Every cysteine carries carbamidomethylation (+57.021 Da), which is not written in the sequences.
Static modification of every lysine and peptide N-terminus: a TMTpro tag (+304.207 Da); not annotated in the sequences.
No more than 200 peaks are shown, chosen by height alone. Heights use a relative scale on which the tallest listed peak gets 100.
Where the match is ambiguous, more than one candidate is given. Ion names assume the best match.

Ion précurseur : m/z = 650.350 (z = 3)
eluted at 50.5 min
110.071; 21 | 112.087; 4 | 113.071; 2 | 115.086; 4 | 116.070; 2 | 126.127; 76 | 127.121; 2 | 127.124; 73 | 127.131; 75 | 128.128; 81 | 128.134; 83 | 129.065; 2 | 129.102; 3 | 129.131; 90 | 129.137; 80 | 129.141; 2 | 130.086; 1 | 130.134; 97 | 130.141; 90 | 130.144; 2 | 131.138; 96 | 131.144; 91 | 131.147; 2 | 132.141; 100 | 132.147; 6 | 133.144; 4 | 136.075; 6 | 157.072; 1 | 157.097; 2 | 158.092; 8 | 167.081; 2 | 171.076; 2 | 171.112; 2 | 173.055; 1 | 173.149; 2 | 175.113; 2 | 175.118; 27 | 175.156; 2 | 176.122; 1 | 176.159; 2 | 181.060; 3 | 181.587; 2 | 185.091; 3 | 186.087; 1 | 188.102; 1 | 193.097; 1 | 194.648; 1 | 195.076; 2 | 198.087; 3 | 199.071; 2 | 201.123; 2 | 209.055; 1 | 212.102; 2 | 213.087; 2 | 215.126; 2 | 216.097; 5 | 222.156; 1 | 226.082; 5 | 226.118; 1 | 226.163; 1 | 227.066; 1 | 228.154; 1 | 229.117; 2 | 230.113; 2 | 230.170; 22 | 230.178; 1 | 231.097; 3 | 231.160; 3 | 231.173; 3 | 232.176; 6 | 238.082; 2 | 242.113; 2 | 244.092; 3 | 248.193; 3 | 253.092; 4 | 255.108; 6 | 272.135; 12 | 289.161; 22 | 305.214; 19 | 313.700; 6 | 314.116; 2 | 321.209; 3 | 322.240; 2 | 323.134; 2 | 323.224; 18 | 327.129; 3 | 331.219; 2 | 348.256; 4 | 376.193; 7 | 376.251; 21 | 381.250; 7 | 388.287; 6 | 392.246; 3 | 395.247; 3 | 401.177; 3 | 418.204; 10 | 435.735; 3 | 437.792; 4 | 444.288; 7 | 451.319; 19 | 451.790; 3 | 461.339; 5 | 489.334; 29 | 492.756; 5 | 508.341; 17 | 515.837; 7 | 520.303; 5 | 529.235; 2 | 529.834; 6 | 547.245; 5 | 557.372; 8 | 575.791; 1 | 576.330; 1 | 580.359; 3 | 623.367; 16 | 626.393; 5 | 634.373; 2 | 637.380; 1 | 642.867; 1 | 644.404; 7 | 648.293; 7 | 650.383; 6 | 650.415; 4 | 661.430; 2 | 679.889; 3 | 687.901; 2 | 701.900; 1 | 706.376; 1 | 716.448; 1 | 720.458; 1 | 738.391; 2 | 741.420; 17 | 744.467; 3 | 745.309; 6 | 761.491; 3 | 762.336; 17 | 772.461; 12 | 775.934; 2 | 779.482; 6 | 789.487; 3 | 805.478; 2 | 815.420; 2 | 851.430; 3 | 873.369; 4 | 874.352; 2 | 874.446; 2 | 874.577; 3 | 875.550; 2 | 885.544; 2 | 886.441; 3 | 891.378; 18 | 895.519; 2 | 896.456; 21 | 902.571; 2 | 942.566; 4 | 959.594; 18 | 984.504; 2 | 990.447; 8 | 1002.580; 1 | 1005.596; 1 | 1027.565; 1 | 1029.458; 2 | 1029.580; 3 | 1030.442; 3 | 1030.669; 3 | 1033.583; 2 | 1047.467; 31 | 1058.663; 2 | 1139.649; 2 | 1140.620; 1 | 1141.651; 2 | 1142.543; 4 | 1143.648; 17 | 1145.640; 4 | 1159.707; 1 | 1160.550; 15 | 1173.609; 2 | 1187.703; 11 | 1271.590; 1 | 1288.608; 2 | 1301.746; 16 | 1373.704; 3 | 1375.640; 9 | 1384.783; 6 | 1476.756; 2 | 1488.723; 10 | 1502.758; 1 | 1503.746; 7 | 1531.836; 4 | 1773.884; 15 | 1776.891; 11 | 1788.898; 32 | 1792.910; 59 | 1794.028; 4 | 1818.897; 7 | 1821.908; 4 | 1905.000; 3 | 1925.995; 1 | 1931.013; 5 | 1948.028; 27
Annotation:
175.118  y(1) +R
289.161  y(2) +N
418.204  y(3) +E
547.245  y(4) +E
648.293  y(5) +T
762.336  y(6) +N
891.378  y(7) +E
990.447  y(8) +V
1047.467  y(9) +G
1160.550  y(10) +I
1288.608  y(11) +Q
1375.640  y(12) +S
1488.723  y(13) +L
231.160  b(1)^2 +R
661.430  b(3) +LS
331.219  b(3)^2
789.487  b(4) +Q
395.247  b(4)^2
902.571  b(5) +I
451.790  b(5)^2
959.594  b(6) +G
1058.663  b(7) +V
529.834  b(7)^2
1187.703  b(8) +E
1301.746  b(9) +N
701.900  b(10)^2 +T
1531.836  b(11) +E
158.092  y(1)-NH3
272.135  y(2)-NH3
401.177  y(3)-NH3
529.235  y(4)-H2O
745.309  y(6)-NH3
873.369  y(7)-H2O
874.352  y(7)-NH3
1029.458  y(9)-H2O
1030.442  y(9)-NH3
1142.543  y(10)-H2O
1271.590  y(11)-NH3
557.372  b(2)-NH3
644.404  b(3)-NH3
772.461  b(4)-NH3
885.544  b(5)-NH3
942.566  b(6)-NH3
642.867  b(9)-NH3^2
1384.783  b(10)-H2O
761.491  a(4)
874.577  a(5)
1030.669  a(7)
1159.707  a(8)
112.087  imm(R-NH3)
305.214  intact tag
126.127  reporter ion
127.121  reporter ion
127.124  reporter ion
127.131  reporter ion
128.128  reporter ion
128.134  reporter ion
129.131  reporter ion
129.137  reporter ion
129.141  reporter ion
130.134  reporter ion
130.141  reporter ion
130.144  reporter ion
131.138  reporter ion
131.144  reporter ion
131.147  reporter ion
132.141  reporter ion
132.147  reporter ion
133.144  reporter ion
176.122  y(1) iso1
Hits:
- RLSQIGVENTEENR	0.99
Modified residues: only the fixed ones
Backbone bonds with an ion: 13 of 13
Protein match: Fructose-bisphosphate aldolase C (Aldoc, P05063)
Species: Mus musculus
Precursor neutral mass: 1948.028 Da
Order not shown by the fragments: none

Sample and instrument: Sampled organism(s): Mus musculus. Sample details: material: chondrocytes; extract: total protein (unenriched); fraction: 10. Protease: trypsin. Measurements were performed with Orbitrap Fusion Lumos as the instrument.